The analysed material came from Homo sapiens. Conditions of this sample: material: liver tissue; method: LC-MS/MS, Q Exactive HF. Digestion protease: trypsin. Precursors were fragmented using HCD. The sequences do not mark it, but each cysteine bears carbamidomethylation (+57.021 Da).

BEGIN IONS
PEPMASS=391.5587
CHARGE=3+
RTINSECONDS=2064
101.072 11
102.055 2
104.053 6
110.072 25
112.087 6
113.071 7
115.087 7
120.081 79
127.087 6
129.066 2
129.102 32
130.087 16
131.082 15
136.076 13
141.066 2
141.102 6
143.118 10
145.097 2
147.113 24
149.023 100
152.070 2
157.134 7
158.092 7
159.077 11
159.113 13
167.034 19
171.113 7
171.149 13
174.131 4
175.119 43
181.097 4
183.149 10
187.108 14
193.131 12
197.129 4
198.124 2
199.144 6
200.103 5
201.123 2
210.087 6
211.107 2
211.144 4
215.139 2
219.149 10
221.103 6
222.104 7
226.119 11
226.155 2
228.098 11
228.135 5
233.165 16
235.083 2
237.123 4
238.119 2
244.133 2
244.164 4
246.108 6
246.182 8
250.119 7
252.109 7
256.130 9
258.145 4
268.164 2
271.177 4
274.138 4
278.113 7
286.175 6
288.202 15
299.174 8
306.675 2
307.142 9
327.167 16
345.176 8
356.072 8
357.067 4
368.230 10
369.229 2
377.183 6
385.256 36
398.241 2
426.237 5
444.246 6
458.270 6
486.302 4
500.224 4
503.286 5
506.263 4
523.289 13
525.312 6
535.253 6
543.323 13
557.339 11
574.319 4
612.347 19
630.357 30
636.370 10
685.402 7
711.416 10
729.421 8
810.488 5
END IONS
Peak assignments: 175.119 = y(1), 288.202 = y(2), 385.256 = y(3), 193.131 = y(3)^2+, 486.302 = y(4), 729.421 = y(7), 159.077 = b(2), 246.108 = b(3), 345.176 = b(4), 444.246 = b(5), 158.092 = y(1)-17, 271.177 = y(2)-17, 368.230 = y(3)-17, 306.675 = y(6)-18^2+, 711.416 = y(7)-18, 810.488 = y(8)-18, 141.066 = b(2)-18, 228.098 = b(3)-18, 327.167 = b(4)-18, 426.237 = b(5)-18, 131.082 = a(2), 238.119 = int. GTP-18, 256.130 = int. GTP, 268.164 = int. SVV-18, 274.138 = int. SSV, 286.175 = int. SVV, 112.087 = imm. R-17
Call: ASSVVVSGTPIR, almost certain, 99%
Modified residues: none
Error: -1.5 ppm
Bond coverage: 8 of 11
Organism: Homo sapiens
Residues whose order the peaks leave open: A1-S2, V6-G8